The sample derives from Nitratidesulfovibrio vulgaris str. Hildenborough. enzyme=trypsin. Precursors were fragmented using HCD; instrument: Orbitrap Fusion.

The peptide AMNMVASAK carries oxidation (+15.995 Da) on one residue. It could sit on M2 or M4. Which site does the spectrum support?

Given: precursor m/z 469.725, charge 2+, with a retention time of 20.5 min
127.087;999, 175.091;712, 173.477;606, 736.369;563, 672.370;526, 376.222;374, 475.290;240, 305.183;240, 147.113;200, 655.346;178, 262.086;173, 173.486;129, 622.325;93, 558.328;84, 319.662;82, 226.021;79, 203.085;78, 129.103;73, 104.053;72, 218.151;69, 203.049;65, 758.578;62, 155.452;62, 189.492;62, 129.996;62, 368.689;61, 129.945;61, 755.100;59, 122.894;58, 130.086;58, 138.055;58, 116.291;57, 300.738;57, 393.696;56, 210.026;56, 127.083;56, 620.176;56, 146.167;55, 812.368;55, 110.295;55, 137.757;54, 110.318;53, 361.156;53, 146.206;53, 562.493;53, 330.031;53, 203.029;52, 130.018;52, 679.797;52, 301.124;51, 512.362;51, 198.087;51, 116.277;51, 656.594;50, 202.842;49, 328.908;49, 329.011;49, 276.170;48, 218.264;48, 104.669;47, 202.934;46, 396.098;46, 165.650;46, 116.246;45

Ion evidence (b2 at 203.085, y6 at 622.325 and y7 at 736.369) fits M4, not M2. The modification resides on M4; written in full, AMNM[Oxidation]VASAK.

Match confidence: firm
What each peak is: 175.091 [a2] | 736.369 [y7] | 672.370 [y7-64] | 376.222 [y4] | 475.290 [y5] | 305.183 [y3] | 147.113 [y1] | 622.325 [y6] | 558.328 [y6-64] | 203.085 [b2] | 129.103 [y1-18] | 104.053 [imm(M)] | 218.151 [y2] | 368.689 [y7(2+)] | 130.086 [y1-17] | 361.156 [internal NM[Oxidation]V]